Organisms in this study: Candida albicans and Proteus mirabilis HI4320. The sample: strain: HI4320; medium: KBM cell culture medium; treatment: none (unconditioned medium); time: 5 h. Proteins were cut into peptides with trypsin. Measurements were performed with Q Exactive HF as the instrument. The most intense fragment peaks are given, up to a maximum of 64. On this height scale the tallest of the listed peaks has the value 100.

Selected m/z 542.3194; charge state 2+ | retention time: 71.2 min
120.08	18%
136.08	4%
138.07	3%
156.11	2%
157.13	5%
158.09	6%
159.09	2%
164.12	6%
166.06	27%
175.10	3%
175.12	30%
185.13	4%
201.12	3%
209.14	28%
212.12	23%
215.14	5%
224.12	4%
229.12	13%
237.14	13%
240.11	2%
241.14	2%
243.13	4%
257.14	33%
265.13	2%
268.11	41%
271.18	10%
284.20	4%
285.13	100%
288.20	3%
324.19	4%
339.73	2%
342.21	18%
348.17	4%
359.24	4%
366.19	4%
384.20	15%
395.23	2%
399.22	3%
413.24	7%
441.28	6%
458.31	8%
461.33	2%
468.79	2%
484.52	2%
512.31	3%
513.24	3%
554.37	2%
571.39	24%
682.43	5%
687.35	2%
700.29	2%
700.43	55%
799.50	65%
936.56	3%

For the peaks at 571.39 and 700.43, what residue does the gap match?
Between the peaks lies a gap of 129.04, matching glutamate (E), for which the residue mass is 129.04.

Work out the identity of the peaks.
175.12 [y(1) +R] | 288.20 [y(2) +I] | 359.24 [y(3) +A] | 458.31 [y(4) +V] | 571.39 [y(5) +I] | 700.43 [y(6) +E] | 799.50 [y(7) +V] | 936.56 [y(8) +H] | 468.79 [y(8)++] | 285.13 [b(2) +FH] | 384.20 [b(3) +V] | 513.24 [b(4) +E] | 158.09 [y(1)-NH3] | 271.18 [y(2)-NH3] | 554.37 [y(5)-NH3] | 682.43 [y(6)-H2O] | 342.21 [y(6)-NH3++] | 257.14 [a(2)] | 157.13 [int. AI-CO] | 185.13 [int. AI] | 201.12 [int. VE-CO] | 209.14 [int. HV-CO] | 215.14 [int. EI-CO] | 229.12 [int. VE] | 237.14 [int. HV] | 243.13 [int. EI] | 284.20 [int. IVA] | 413.24 [int. EIVA] | 120.08 [imm. F]

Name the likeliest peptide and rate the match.
FHVEIVAIR, 99%